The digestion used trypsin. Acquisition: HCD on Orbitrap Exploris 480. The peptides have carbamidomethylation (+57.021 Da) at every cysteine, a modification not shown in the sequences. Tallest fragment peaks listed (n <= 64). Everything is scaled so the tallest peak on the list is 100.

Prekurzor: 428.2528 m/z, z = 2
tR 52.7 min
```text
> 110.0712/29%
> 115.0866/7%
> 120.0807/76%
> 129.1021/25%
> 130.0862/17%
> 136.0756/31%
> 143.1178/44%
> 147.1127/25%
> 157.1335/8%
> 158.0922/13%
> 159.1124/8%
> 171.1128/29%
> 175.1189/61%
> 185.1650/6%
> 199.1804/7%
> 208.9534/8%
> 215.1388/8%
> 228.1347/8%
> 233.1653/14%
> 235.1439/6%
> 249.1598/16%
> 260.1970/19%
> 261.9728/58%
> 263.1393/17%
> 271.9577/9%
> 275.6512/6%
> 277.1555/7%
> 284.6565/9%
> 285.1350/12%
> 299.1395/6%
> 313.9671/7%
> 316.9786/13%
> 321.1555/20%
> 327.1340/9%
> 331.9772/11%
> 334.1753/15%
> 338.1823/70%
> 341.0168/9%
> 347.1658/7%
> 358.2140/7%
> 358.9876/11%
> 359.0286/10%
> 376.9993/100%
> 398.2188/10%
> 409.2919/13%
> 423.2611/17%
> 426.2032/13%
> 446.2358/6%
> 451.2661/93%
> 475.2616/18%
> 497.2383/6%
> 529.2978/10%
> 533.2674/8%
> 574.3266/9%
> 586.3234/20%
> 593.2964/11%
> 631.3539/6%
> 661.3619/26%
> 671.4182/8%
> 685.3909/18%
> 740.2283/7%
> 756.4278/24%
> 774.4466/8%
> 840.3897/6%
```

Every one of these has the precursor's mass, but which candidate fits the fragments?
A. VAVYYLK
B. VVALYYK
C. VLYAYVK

Option A, VAVYYLK. b and y ions matched: 7 for A, 3 for B and 2 for C.

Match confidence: confident, 99%
Peak labels:
- y1, 147.1127
- y2, 260.1970
- y3, 423.2611
- y4, 586.3234
- y5, 685.3909
- y6, 756.4278
- b2, 171.1128
- y1-H2O, 129.1021
- y1-NH3, 130.0862
- a2, 143.1178
- int AVY, 334.1753
- int VYY, 426.2032
- int AVYY, 497.2383
- immonium Y, 136.0756
Probable second peptide in the scan: LFHPEDTVISVGDRK (4+, m/z 428.98): b3 398.2188, y4 475.2616, y5 574.3266, y6 661.3619, y7 774.4466, b7 840.3897